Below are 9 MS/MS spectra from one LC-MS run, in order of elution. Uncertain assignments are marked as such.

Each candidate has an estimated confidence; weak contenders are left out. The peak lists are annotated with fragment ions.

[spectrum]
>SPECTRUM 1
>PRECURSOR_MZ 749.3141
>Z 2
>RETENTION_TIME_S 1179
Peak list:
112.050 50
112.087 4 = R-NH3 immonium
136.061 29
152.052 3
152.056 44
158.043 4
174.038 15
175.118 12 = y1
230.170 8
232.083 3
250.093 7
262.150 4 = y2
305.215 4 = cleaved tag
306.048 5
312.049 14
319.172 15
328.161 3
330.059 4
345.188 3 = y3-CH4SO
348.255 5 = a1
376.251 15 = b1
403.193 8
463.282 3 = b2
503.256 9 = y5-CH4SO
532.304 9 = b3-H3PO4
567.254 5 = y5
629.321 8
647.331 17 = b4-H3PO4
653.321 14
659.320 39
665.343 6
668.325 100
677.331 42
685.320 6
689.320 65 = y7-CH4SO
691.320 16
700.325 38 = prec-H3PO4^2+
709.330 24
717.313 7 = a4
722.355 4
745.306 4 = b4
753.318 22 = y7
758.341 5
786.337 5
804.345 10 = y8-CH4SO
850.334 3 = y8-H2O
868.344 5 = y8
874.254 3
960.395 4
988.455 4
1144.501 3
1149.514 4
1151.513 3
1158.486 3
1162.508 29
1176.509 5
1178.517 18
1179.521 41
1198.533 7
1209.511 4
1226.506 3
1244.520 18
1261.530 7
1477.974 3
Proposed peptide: [+304.2071]-ASS[+79.9663]DGEGTM[+15.9949]SR - very likely, 90%
Cleavages seen: 7 of 10; From protein: Insulin receptor substrate 1 (Irs1, P35569); Order not shown by the fragments: G5-E6, G7-M9

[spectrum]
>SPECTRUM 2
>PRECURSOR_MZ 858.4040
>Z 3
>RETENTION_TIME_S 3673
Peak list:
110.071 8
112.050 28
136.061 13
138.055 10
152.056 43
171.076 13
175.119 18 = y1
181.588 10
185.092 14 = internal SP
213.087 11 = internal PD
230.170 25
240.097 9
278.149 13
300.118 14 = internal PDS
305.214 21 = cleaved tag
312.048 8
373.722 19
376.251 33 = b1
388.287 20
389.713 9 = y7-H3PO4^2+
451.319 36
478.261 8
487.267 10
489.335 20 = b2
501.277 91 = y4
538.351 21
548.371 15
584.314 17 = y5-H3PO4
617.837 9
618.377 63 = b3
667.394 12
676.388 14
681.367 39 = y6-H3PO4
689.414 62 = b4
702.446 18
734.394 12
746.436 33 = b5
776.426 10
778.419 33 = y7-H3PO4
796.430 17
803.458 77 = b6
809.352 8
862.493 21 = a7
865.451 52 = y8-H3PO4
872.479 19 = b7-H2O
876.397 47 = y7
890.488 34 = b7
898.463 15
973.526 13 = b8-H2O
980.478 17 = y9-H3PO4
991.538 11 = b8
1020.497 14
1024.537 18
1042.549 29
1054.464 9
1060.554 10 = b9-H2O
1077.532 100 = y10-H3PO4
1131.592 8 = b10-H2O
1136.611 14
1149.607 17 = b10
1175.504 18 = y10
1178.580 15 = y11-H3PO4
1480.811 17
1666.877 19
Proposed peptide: [+304.2071]-ALEAGGSTSAM[+15.9949]TPDSPPT[+79.9663]PTQR picked at isotope +1 - near certain, 99%
Cleavages seen: 13 of 21; From protein: Interferon gamma receptor 1 (Ifngr1, P15261); Order not shown by the fragments: S9-A10, M11-T12, P13-S15, P16-T18, P19-Q21

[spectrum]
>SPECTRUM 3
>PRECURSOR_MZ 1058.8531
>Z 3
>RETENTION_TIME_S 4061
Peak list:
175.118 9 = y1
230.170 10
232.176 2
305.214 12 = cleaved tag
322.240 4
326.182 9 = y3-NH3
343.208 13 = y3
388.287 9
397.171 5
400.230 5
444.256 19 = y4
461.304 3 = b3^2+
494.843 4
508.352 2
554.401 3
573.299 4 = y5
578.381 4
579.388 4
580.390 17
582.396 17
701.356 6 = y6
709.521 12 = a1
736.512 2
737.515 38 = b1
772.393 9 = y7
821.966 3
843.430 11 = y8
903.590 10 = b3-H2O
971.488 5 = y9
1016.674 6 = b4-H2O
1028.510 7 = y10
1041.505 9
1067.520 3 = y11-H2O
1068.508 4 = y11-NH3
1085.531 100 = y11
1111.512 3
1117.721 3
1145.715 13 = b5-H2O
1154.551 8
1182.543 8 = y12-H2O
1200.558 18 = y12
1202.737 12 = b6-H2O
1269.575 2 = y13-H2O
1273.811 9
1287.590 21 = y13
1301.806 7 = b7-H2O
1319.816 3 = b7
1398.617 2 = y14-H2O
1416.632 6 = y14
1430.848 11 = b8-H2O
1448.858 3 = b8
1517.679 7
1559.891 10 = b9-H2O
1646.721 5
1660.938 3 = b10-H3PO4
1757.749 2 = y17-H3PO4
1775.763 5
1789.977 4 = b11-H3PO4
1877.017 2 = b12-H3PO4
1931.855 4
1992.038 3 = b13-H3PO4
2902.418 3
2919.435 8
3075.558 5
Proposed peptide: [+304.2071]-K[+304.2071]PSLEGVEET[+79.9663]ESN[+0.9840]GGQAAQETPAR - very likely, 90%
Cleavages seen: 17 of 23; From protein: Unconventional myosin-IXb (Myo9b, Q9QY06); Order not shown by the fragments: P2-S3, L4-V7, E9-T10, P22-A23

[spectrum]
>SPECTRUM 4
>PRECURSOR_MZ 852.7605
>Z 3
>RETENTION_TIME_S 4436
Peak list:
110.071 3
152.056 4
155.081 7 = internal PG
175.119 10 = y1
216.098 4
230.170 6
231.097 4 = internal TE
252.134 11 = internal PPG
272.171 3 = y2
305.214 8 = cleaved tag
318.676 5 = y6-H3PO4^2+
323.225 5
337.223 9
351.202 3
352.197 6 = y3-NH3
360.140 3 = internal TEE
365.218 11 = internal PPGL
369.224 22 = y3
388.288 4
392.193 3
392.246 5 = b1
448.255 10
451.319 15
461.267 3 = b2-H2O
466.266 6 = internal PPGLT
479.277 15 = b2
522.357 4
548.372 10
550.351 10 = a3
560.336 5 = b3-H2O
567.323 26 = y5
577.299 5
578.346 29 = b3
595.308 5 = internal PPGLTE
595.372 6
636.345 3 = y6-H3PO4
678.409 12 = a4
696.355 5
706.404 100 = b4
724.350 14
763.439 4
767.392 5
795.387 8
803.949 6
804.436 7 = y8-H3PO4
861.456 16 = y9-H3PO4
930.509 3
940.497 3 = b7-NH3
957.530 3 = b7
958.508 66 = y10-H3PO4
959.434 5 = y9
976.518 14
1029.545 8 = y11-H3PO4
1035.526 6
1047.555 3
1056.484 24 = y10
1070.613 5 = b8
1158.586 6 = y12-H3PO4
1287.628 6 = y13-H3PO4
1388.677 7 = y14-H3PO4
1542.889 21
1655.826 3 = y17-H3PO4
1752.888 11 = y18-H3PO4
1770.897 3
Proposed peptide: [+304.2071]-SSVQPPGLTEEAPGPAS[+79.9663]PTPPR - near certain, 99%
Cleavages seen: 12 of 21; From protein: Scavenger receptor class F member 2 (Scarf2, P59222); Order not shown by the fragments: P5-G7, T9-A12, G14-S17, P18-T19

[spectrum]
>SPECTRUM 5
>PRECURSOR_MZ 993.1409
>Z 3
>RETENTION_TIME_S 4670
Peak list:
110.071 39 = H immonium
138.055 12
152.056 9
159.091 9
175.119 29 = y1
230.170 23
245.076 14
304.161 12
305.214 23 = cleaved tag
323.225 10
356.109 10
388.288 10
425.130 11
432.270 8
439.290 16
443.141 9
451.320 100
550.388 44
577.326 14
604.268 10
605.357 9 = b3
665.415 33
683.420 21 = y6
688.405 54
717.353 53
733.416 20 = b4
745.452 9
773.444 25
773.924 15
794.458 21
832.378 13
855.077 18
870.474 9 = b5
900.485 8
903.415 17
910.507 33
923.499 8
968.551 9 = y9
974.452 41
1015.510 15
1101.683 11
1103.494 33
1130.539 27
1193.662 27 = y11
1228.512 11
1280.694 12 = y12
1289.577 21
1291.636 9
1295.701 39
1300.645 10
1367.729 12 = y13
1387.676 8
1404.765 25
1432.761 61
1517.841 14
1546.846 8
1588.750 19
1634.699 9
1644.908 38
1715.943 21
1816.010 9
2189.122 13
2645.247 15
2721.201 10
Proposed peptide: [+304.2071]-TQAQHSS[+79.9663]PGEMASSPQGLDNPALLR picked at isotope +1 - toss-up, 45% / [+304.2071]-TQAQHS[+79.9663]SPGEMASSPQGLDNPALLR picked at isotope +1 - toss-up, 45%
From protein: Protein DDI1 homolog 2 (Ddi2, A2ADY9)

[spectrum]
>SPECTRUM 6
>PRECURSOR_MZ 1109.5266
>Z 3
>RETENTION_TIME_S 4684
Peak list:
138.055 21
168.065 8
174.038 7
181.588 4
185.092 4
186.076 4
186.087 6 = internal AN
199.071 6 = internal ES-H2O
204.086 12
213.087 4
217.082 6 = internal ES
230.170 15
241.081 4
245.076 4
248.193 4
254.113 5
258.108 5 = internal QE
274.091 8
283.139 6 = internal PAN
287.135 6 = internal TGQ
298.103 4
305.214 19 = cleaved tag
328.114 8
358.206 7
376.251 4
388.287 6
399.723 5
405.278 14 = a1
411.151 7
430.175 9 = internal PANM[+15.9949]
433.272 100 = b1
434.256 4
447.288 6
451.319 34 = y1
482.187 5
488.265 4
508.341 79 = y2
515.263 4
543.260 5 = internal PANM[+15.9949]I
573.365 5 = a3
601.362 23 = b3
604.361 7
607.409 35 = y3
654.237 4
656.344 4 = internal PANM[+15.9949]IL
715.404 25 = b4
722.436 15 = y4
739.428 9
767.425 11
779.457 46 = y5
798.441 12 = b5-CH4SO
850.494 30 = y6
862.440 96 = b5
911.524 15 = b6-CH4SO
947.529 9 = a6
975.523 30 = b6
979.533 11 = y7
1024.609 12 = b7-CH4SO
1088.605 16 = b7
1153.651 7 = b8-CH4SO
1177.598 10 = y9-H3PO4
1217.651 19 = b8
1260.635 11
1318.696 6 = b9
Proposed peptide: [+304.2071]-QPANM[+15.9949]ILETGQESETTS[+79.9663]EEAGDVGK[+304.2071] picked at isotope +1 - likely, 65% / [+304.2071]-QPANM[+15.9949]ILETGQES[+79.9663]ETTSEEAGDVGK[+304.2071] picked at isotope +1 - long shot, 15% / [+304.2071]-QPANM[+15.9949]ILETGQESETT[+79.9663]SEEAGDVGK[+304.2071] picked at isotope +1 - long shot, 10% / [+304.2071]-QPANM[+15.9949]ILETGQESET[+79.9663]TSEEAGDVGK[+304.2071] picked at isotope +1 - long shot, 10%
From protein: Transport and Golgi organization protein 1 homolog (Mia3, Q8BI84)

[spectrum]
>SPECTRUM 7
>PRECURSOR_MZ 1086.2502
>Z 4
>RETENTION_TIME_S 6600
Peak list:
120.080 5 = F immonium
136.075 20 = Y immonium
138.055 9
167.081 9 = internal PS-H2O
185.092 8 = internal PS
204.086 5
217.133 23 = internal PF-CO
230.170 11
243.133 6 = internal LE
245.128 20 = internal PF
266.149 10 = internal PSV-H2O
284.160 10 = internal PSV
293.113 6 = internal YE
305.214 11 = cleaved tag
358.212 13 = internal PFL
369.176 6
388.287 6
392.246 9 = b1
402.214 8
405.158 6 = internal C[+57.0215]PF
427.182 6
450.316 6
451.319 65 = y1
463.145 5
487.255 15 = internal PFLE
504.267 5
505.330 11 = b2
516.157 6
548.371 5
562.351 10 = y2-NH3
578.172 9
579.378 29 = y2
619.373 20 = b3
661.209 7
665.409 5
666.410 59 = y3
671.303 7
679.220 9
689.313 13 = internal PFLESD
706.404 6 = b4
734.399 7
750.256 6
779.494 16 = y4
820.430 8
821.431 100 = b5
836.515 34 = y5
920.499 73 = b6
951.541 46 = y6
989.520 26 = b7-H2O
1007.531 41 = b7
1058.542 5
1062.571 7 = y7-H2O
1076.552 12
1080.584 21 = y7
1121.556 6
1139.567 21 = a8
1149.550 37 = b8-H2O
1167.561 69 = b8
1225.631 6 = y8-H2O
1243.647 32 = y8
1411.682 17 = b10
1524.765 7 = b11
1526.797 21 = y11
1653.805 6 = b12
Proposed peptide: [+304.2071]-SLNSDVSC[+57.0215]PFLESDLAY[+79.9663]SDDDTPSVYEN[+0.9840]GLSQK[+304.2071] - very likely, 90%
Cleavages seen: 20 of 32; From protein: ATPase family AAA domain-containing protein 2 (Atad2, Q8CDM1); Order not shown by the fragments: P9-F10, S13-T22, P23-V25

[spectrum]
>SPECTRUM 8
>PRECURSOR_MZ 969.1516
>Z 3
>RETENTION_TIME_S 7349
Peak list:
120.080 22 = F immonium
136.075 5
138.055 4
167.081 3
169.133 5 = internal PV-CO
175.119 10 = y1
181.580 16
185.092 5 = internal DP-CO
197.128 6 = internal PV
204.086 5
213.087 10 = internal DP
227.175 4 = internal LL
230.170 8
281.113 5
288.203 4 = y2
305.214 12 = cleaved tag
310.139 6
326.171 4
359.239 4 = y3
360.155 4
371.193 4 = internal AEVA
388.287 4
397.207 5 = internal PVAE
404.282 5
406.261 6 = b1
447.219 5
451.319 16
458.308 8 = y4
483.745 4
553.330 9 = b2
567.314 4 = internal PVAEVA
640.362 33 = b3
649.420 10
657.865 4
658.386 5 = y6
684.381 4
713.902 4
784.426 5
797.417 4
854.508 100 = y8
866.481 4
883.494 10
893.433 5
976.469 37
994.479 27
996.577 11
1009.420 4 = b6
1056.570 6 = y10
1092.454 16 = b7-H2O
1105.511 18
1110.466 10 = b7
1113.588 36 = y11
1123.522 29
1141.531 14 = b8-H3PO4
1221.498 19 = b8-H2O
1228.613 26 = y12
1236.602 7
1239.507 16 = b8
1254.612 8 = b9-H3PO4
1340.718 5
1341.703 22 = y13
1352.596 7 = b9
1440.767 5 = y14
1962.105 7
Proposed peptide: [+304.2071]-TFSSS[+79.9663]DTELLVLN[+0.9840]GSDPVAEVAIR - very likely, 90%
Cleavages seen: 18 of 23; From protein: C2 domain-containing protein 2 (C2cd2, E9Q3C1); Order not shown by the fragments: S4-D6, S15-D16, P17-V18, A19-E20

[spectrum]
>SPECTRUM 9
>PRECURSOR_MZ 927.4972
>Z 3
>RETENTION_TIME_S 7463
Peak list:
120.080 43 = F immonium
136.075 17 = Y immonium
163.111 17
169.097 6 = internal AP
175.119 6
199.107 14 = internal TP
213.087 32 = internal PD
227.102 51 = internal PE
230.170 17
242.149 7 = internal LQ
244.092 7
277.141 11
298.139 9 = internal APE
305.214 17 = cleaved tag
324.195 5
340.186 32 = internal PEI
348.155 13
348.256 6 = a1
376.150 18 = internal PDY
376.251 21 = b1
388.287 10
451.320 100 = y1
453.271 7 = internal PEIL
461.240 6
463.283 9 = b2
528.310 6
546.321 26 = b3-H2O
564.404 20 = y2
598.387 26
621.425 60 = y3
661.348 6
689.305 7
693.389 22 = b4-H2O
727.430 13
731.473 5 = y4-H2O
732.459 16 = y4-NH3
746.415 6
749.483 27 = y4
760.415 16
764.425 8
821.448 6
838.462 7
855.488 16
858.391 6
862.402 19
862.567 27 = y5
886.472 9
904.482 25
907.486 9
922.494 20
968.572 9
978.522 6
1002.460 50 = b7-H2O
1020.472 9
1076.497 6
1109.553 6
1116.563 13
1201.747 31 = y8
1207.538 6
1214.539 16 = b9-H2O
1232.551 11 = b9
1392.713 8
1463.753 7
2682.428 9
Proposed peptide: [+304.2071]-ASTFC[+47.9847]GTPDYIAPEILQGLK[+304.2071] - very likely, 90%
Cleavages seen: 9 of 19; From protein: Protein kinase C delta type (Prkcd, P28867); Order not shown by the fragments: T3-D9, Y10-A12, P13-I15

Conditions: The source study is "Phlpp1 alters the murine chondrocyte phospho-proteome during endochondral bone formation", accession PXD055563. Sample source (organism): Mus musculus. Recorded for this sample: material: chondrocytes; extract: phosphopeptide enriched (Fe-NTA); fraction: 02. The peptides come from proteins digested with trypsin. The instrument used was Orbitrap Fusion Lumos.